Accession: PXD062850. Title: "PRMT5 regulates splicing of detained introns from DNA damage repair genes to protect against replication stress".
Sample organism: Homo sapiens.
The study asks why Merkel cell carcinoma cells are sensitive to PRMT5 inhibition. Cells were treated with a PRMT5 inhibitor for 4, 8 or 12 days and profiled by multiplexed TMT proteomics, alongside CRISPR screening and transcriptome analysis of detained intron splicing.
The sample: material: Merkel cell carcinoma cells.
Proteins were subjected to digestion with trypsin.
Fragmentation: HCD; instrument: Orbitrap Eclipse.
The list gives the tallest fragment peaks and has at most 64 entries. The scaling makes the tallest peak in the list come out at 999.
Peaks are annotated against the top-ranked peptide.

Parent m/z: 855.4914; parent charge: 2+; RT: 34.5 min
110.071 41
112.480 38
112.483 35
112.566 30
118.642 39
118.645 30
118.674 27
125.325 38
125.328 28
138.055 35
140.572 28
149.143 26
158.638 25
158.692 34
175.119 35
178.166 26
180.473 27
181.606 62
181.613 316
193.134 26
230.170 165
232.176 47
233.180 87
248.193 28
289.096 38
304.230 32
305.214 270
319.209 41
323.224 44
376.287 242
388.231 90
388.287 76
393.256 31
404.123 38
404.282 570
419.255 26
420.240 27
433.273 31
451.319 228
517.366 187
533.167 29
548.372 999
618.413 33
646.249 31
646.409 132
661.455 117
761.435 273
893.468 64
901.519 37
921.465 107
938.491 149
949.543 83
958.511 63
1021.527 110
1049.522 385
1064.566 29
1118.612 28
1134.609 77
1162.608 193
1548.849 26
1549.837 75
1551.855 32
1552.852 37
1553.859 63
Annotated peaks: int. C(+57.02)Q = 289.10, cleaved tag = 305.21, a1 = 376.29, int. DC(+57.02)Q = 404.12, b1 = 404.28, y1 = 451.32, b2 = 517.37, int. EDC(+57.02)Q = 533.17, y2 = 548.37, a3 = 618.41, b3 = 646.41, y3 = 661.46, b4 = 761.44, a5 = 893.47, b5 = 921.47, y5 = 949.54, a6 = 1021.53, b6 = 1049.52, y6 = 1064.57, a7 = 1134.61, b7 = 1162.61
Rank 1: (+304.21)-VLEDC(+57.02)QLPK(+304.21), 99%
Molecular formula: C63[13C]14H130N14[15N]4O22S; Mass error: +0.2 ppm; Bond coverage: 8 of 8; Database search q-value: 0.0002; Source protein: Pericentrin (PCNT, O95613); Location: 2055-2063; Order not shown by the fragments: none